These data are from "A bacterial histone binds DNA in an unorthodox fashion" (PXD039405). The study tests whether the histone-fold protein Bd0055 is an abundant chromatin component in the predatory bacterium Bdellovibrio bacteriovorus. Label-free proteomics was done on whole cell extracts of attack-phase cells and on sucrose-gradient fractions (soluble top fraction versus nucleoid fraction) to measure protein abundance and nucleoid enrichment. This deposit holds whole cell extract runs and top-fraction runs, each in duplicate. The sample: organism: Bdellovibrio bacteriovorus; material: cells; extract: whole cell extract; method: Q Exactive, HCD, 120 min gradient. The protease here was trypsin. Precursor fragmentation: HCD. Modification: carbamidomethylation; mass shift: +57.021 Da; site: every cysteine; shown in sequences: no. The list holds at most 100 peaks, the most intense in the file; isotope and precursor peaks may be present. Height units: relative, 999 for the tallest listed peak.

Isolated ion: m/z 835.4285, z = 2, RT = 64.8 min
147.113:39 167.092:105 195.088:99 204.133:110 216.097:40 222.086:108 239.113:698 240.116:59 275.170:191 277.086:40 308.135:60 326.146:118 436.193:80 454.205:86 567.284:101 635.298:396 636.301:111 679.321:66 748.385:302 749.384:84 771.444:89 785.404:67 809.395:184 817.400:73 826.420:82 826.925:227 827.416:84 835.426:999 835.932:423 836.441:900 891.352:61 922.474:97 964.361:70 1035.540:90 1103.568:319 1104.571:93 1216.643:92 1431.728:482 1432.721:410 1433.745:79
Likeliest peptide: THSQINQILSSGEAGK 99%
Mods: none | Calculated mass: 1668.8431 Da | Bonds covered: 10 of 15 | Protein's organism: Bdellovibrio bacteriovorus | Precursor neutral mass: 1668.842 Da | Order not shown by the fragments: T1-H2, N6-Q7, S10-E13
Assignments: y1 (147.113); y2 (204.133); y3 (275.170); y7 (635.298); y8 (748.385); y11 (1103.568); y12 (1216.643); y14 (1431.728); b2 (239.113); b3 (326.146); b4 (454.205); b5 (567.284); b7 (809.395); b8 (922.474); b9 (1035.540); b3-H2O (308.135); b4-H2O (436.193); prec-H2O^2+ (826.420); prec-NH3^2+ (826.925); prec^2+ (835.426); int(SQ) (216.097); b2 isotope (240.116); y7 isotope (636.301); y8 isotope (749.384); prec^2+ isotope (835.932); y11 isotope (1104.571); y14 isotope (1432.721)